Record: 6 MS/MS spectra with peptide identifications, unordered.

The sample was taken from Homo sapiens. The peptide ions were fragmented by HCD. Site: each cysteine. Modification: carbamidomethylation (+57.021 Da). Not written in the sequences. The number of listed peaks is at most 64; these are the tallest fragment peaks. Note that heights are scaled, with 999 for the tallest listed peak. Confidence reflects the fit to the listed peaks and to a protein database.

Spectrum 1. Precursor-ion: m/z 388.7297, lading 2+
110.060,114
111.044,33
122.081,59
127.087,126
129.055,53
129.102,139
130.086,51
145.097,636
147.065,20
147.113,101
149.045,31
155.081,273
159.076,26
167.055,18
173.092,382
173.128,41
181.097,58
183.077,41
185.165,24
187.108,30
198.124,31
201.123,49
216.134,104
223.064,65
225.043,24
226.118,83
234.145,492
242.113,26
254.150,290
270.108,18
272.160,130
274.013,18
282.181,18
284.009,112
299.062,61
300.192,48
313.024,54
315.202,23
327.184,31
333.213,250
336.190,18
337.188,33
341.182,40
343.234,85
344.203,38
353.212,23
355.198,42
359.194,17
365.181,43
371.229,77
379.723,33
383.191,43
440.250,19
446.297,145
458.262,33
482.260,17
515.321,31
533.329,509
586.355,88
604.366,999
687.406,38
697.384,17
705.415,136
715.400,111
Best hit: ATASLVSK
Assignment confidence: 0.99
PTMs: none | Molecular formula: C33H61N9O12 | Measured neutral mass: 775.445 Da
Fragment annotation: 147.113 (y1), 234.145 (y2), 333.213 (y3), 446.297 (y4), 533.329 (y5), 604.366 (y6), 705.415 (y7), 353.212 (y7 2+), 173.092 (b2), 129.102 (y1-H2O), 130.086 (y1-NH3), 315.202 (y3-H2O), 515.321 (y5-H2O), 586.355 (y6-H2O), 687.406 (y7-H2O), 344.203 (y7-H2O 2+), 155.081 (b2-H2O), 226.118 (b3-H2O), 145.097 (a2), 216.134 (a3), 379.723 (prec-H2O 2+), 159.076 (internal AS), 173.128 (internal SL-CO), 187.108 (internal VS), 201.123 (internal SL), 254.150 (internal ASL-H2O), 272.160 (internal ASL), 282.181 (internal SLV-H2O), 300.192 (internal SLV), 371.229 (internal ASLV)

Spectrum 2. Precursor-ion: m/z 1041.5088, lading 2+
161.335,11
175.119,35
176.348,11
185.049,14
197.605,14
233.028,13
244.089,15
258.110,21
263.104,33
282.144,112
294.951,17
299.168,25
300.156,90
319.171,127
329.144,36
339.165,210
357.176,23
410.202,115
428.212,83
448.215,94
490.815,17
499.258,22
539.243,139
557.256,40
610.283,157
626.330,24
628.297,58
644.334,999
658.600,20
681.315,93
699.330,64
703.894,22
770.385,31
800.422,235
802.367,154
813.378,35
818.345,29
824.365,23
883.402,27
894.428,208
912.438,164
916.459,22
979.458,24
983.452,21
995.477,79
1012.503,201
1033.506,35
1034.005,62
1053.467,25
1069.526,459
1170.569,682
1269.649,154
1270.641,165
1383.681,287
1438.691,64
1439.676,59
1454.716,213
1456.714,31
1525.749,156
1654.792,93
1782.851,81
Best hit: [+42.0106]-EKGAEAANVTGPDGVPVEGSR
Assignment confidence: 0.95
PTMs: acetylation on the N-terminus | Molecular formula: C86H140N26O34 | Measured neutral mass: 2081.003 Da
Fragment annotation: 175.119 (y1), 319.171 (y3), 448.215 (y4), 644.334 (y6), 800.422 (y8), 1012.503 (y10), 1069.526 (y11), 1170.569 (y12), 1269.649 (y13), 1383.681 (y14), 1454.716 (y15), 1525.749 (y16), 1654.792 (y17), 1782.851 (y19), 300.156 (b2), 357.176 (b3), 428.212 (b4), 557.256 (b5), 628.297 (b6), 699.330 (b7), 813.378 (b8), 912.438 (b9), 1438.691 (b15), 626.330 (y6-H2O), 282.144 (b2-H2O), 339.165 (b3-H2O), 410.202 (b4-H2O), 539.243 (b5-H2O), 610.283 (b6-H2O), 681.315 (b7-H2O), 894.428 (b9-H2O), 995.477 (b10-H2O), 1053.467 (b11-NH3), 258.110 (internal GAE), 329.144 (internal GAEA)

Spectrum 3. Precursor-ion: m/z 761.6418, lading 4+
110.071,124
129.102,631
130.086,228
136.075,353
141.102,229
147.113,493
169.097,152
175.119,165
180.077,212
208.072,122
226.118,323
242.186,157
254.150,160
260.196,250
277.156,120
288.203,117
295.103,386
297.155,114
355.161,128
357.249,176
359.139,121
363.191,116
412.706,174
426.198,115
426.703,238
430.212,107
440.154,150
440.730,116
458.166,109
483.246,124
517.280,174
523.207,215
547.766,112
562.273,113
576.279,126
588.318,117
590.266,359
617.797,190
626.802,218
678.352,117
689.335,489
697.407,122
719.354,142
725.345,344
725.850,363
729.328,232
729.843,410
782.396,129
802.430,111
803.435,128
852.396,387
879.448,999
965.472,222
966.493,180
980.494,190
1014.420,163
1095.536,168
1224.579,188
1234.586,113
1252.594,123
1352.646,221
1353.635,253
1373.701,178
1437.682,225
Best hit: LSDHHVYLEGTLLKPNM[+15.9949]VTPGHACPIK
Assignment confidence: 0.99
PTMs: oxidation on M17 | Molecular formula: C135H215N37O39S2 | Measured neutral mass: 3042.538 Da
Fragment annotation: 147.113 (y1), 260.196 (y2), 357.249 (y3), 517.280 (y4), 588.318 (y5), 363.191 (y6 2+), 782.396 (y7), 879.448 (y8), 980.494 (y9), 1437.682 (y13), 719.354 (y13 2+), 590.266 (b5), 689.335 (b6), 852.396 (b7), 426.703 (b7 2+), 965.472 (b8), 483.246 (b8 2+), 547.766 (b9 2+), 576.279 (b10 2+), 1252.594 (b11), 626.802 (b11 2+), 966.493 (b26 3+), 129.102 (y1-H2O), 130.086 (y1-NH3), 242.186 (y2-H2O), 1373.701 (y13-CH4SO), 1234.586 (b11-H2O), 617.797 (b11-H2O 2+), 562.273 (a5), 277.156 (internal YL), 359.139 (internal PNM[+15.9949]), 523.207 (internal PGHAC), 110.071 (imm. H), 136.075 (imm. Y)

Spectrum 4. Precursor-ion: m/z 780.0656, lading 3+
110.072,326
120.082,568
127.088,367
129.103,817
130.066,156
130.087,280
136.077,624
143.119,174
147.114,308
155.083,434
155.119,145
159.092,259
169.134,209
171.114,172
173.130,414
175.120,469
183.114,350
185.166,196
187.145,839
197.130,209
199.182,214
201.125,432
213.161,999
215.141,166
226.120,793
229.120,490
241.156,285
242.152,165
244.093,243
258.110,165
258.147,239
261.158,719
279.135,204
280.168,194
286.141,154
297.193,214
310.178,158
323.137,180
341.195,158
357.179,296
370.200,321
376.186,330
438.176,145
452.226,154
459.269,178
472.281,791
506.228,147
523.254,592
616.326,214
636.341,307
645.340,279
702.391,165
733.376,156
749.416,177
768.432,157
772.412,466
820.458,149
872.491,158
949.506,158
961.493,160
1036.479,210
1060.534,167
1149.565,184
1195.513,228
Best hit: [+43.0058]-DLLEQQHQLIQEALIFDNK
Assignment confidence: 0.90
PTMs: carbamylation on the N-terminus | Molecular formula: C103H164N28O34 | Measured neutral mass: 2337.175 Da
Fragment annotation: 147.114 (y1), 261.158 (y2), 376.186 (y3), 523.254 (y4), 636.341 (y5), 820.458 (y7), 949.506 (y8), 129.103 (y1-H2O), 130.087 (y1-NH3), 506.228 (y4-NH3), 1060.534 (y9-NH3), 110.072 (imm. H), 120.082 (imm. F)

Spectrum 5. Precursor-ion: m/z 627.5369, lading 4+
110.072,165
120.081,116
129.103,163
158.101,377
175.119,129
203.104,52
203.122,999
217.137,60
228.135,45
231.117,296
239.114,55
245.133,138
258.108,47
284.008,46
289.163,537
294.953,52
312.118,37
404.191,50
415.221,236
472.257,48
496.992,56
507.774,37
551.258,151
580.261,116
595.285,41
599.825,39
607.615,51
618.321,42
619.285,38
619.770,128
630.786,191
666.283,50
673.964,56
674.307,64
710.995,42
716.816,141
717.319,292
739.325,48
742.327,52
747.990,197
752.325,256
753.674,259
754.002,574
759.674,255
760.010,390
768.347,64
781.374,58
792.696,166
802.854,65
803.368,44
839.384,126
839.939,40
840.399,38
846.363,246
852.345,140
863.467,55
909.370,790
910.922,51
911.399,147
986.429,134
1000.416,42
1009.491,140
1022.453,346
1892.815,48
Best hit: [+43.0058]-DGIFEVKATAGDTHLGGEDFDNR
Assignment confidence: 0.90
PTMs: carbamylation on the N-terminus | Molecular formula: C106H159N31O40 | Measured neutral mass: 2506.118 Da
Fragment annotation: 175.119 (y1), 289.163 (y2), 404.191 (y3), 551.258 (y4), 666.283 (y5), 852.345 (y7), 909.370 (y8), 1022.453 (y9), 580.261 (y10 2+), 630.786 (y11 2+), 716.816 (y13 2+), 752.325 (y14 2+), 802.854 (y15 2+), 228.135 (internal LGG), 110.072 (imm. H), 120.081 (imm. F)

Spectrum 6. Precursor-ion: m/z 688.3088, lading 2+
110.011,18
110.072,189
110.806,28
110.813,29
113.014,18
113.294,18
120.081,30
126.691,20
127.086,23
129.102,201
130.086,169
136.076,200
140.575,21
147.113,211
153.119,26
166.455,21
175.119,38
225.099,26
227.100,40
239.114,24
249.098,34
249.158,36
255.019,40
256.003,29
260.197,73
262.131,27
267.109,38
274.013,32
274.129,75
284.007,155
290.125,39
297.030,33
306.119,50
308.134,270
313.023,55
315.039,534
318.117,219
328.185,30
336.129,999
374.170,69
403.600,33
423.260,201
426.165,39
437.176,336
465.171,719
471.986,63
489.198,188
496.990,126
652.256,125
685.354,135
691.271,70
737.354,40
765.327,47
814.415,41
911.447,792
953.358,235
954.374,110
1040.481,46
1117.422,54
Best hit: [-17.0265]-QSHEPEFDYLK
Assignment confidence: 0.99
PTMs: cyclisation to pyroglutamate on the N-terminus | Molecular formula: C63H86N14O21 | Measured neutral mass: 1374.603 Da
Fragment annotation: 147.113 (y1), 260.197 (y2), 423.260 (y3), 685.354 (y5), 911.447 (y7), 1040.481 (y8), 336.129 (b3), 465.171 (b4), 691.271 (b6), 953.358 (b8), 129.102 (y1-H2O), 130.086 (y1-NH3), 318.117 (b3-H2O), 308.134 (a3), 437.176 (a4), 225.099 (internal SH), 227.100 (internal EP), 239.114 (internal HE-CO), 249.098 (internal HE-H2O), 267.109 (internal HE), 374.170 (internal PEF), 426.165 (internal FDY), 489.198 (internal PEFD), 652.256 (internal PEFDY), 110.072 (imm. H), 120.081 (imm. F), 136.076 (imm. Y)